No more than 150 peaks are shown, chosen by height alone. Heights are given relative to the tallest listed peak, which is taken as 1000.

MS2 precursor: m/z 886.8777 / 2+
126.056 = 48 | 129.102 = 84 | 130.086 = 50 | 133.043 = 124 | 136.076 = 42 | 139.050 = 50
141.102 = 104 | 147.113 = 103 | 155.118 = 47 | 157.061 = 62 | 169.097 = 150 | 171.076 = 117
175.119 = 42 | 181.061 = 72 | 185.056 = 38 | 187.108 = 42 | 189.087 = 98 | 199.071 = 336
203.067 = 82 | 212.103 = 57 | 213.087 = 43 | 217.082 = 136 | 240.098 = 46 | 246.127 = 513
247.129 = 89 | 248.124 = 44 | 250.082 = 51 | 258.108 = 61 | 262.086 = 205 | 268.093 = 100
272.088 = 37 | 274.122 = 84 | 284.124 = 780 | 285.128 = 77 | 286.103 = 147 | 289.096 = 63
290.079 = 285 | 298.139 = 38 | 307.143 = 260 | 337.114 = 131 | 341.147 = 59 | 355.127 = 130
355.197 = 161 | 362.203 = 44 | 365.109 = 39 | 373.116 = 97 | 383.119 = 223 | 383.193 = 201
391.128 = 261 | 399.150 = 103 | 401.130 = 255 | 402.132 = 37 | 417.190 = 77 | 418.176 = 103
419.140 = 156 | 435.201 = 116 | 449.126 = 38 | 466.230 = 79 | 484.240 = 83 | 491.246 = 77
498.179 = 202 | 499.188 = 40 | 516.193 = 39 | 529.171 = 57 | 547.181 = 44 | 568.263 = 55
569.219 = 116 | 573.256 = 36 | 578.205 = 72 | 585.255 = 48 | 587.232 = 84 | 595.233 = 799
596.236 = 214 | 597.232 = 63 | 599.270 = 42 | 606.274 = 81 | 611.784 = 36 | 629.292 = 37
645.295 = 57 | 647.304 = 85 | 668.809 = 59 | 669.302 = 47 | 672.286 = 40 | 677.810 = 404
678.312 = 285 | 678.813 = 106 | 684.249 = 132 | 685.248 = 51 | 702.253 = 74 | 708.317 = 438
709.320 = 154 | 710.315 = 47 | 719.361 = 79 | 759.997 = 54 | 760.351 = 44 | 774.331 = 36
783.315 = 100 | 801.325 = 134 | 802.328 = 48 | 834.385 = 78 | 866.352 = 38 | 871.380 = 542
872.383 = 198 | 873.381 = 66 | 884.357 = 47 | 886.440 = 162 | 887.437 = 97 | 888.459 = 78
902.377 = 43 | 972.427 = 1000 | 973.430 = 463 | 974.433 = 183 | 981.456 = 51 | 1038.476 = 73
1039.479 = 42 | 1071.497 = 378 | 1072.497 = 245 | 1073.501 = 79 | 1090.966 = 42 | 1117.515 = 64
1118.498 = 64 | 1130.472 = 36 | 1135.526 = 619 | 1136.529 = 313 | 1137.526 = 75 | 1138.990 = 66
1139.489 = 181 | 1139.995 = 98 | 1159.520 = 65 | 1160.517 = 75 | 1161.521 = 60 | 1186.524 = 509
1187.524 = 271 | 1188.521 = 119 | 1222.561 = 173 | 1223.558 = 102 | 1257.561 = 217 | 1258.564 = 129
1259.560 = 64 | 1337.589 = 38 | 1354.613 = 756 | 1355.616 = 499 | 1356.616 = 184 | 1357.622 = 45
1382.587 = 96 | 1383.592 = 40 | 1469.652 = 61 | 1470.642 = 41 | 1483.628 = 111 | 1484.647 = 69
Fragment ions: 147.113: y1+ | 307.143: y2+ | 435.201: y3+ | 595.233: y4+ | 708.317: y5+ | 871.380: y6+ | 972.427: y7+ | 1071.497: y8+ | 1186.524: y9+ | 1257.561: y10+ | 1354.613: y11+ | 677.810: y11++ | 1469.652: y12+ | 217.082: b2+ | 419.140: b4+ | 516.193: b5+ | 587.232: b6+ | 702.253: b7+ | 801.325: b8+ | 902.377: b9+ | 129.102: y1-H2O+ | 130.086: y1-NH3+ | 417.190: y3-H2O+ | 418.176: y3-NH3+ | 578.205: y4-NH3+ | 585.255: y9-NH3++ | 1337.589: y11-NH3+ | 668.809: y11-H2O++ | 669.302: y11-NH3++ | 199.071: b2-H2O+ | 286.103: b3-H2O+ | 401.130: b4-H2O+ | 498.179: b5-H2O+ | 569.219: b6-H2O+ | 684.249: b7-H2O+ | 783.315: b8-H2O+ | 884.357: b9-H2O+ | 1160.517: b11-H2O+ | 189.087: a2+ | 141.102: int. PA-CO | 169.097: int. PA | 185.056: int. SD-H2O | 203.067: int. SD | 213.087: int. DP | 246.127: int. IC(+57.02)-CO | 274.122: int. IC(+57.02) | 284.124: int. DPA | 289.096: int. C(+57.02)Q | 383.193: int. PADV | 399.150: int. DPAD | 449.126: int. C(+57.02)QC(+57.02) | 484.240: int. PADVT | 647.304: int. PADVTY | 133.043: imm C(cam) | 136.076: imm Y | 247.129: int. IC(+57.02)-CO isotope | 285.128: int. DPA isotope | 402.132: b4-H2O+ isotope | 596.236: y4+ isotope | 678.312: y11++ isotope | 678.813: y11++ 2nd isotope | 685.248: b7-H2O+ isotope | 709.320: y5+ isotope | 802.328: b8+ isotope | 872.383: y6+ isotope | 873.381: y6+ 2nd isotope | 973.430: y7+ isotope | 974.433: y7+ 2nd isotope | 1072.497: y8+ isotope | 1073.501: y8+ 2nd isotope | 1161.521: b11-H2O+ isotope | 1187.524: y9+ isotope | 1188.521: y9+ 2nd isotope | 1258.564: y10+ isotope | 1259.560: y10+ 2nd isotope | 1355.616: y11+ isotope | 1356.616: y11+ 2nd isotope | 1357.622: y11+ 3rd isotope
Assignment: ESSDPADVTYIC(+57.02)QC(+57.02)K
Assignment confidence: 99%
Runners-up: nothing close
Mods: carbamidomethylation on C12 and carbamidomethylation on C14
Precursor mass error: +0.9 ppm
Matched intensity: 69%
Bonds covered: 13 of 14
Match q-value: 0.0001
Protein: Tenascin-like protein (GL50803_0095162, A8BZA2)
Species: Giardia intestinalis
Neutral mass: 1771.741 Da
Probably mixed in: C(+57.02)ETC(+57.02)SPGFDLDENTK, charge 2, m/z 886.86; its peaks: 290.079: b2+ | 362.203: y3+ | 391.128: b3+ | 491.246: y4+ | 606.274: y5+ | 719.361: y6+ | 834.385: y7+ | 981.456: y8+ | 1038.476: y9+ | 1135.526: y10+ | 1222.561: y11+ | 1382.587: y12+

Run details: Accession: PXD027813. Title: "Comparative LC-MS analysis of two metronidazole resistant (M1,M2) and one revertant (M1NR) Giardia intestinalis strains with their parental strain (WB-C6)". organism=Giardia lamblia ATCC 50803. Sample details: material: trophozoite cells; medium: TYI-S-33; strain: WB-C6; genotype: parental, metronidazole sensitive. Digested with trypsin. Data were collected with HCD fragmentation on Q Exactive Plus.